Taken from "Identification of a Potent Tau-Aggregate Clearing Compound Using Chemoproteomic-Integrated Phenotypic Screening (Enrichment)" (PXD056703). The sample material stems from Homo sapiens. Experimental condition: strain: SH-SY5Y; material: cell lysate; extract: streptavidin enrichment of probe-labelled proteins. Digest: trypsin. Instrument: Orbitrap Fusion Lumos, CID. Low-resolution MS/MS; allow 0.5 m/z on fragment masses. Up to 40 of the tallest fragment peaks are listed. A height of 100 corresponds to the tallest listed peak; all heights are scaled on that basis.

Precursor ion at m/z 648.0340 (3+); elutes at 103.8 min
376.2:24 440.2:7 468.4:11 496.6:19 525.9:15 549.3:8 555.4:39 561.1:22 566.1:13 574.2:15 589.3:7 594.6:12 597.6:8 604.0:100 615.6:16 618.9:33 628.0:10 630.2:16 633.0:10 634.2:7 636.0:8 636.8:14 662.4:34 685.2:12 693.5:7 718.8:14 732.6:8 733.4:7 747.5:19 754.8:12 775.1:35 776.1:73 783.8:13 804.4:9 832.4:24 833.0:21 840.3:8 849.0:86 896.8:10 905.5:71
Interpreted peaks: 376.2 is y1, 468.4 is y4++, 525.9 is y5++, 618.9 is y6++, 662.4 is y7++, 718.8 is y8++, 747.5 is y9++, 775.1 is b12-H2O++, 776.1 is y10++, 783.8 is b12++, 832.4 is y11++
Match: MFIGGLSWDTTK(tmt)K(tmt) (very strong, 99%)
PTMs: a TMT 6/10/11-plex tag on K12 and a TMT 6/10/11-plex tag on K13 | Molecular formula: C84[13C]8H146N18[15N]2O23S | Precursor error: +0.1 ppm | Share of listed intensity explained: 34% | From protein: Heterogeneous nuclear ribonucleoprotein D0 (HNRNPD, Q14103)